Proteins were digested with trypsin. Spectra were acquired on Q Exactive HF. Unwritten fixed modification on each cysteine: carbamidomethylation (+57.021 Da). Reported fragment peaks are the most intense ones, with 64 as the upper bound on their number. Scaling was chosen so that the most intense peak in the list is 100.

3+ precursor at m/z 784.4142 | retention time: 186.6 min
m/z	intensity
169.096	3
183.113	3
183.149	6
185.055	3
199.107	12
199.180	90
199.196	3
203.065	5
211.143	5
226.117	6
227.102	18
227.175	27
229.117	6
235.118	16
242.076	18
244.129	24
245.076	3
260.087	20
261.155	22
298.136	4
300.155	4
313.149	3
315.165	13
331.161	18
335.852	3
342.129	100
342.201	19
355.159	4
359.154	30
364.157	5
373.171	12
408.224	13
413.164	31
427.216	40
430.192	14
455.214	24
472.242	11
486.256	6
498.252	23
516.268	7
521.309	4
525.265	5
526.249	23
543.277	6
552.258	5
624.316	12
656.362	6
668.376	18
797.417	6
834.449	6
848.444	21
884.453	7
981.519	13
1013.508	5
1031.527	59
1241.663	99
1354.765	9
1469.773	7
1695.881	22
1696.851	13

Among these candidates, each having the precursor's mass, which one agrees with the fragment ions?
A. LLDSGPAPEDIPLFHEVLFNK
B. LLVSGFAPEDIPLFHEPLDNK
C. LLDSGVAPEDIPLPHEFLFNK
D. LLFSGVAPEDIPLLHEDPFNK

Final answer: C, LLDSGVAPEDIPLPHEFLFNK.

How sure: high
Fragment matches: int. AP 169.096, int. IP-CO 183.149, int. DS-H2O 185.055, int. PE-CO 199.107, a2+ 199.180, int. DS 203.065, int. IP 211.143, int. PE 227.102, b2+ 227.175, int. LD 229.117, int. PH 235.118, int. DSG-H2O 242.076, y2-NH3+ 244.129, int. ED 245.076, int. DSG 260.087, y2+ 261.155, int. SGVA 315.165, int. PED 342.129, b3+ 342.201, int. DSGV 359.154, int. LDSG 373.171, y3+ 408.224, int. APED 413.164, int. PEDI 455.214, b5+ 486.256, y8++ 516.268, y4+ 521.309, int. PHEFL 624.316, b7+ 656.362, y5+ 668.376, y6+ 797.417, y14++ 848.444, y8-H2O+ 1013.508, y8+ 1031.527, y10+ 1241.663, y11+ 1354.765, y12+ 1469.773, y14+ 1695.881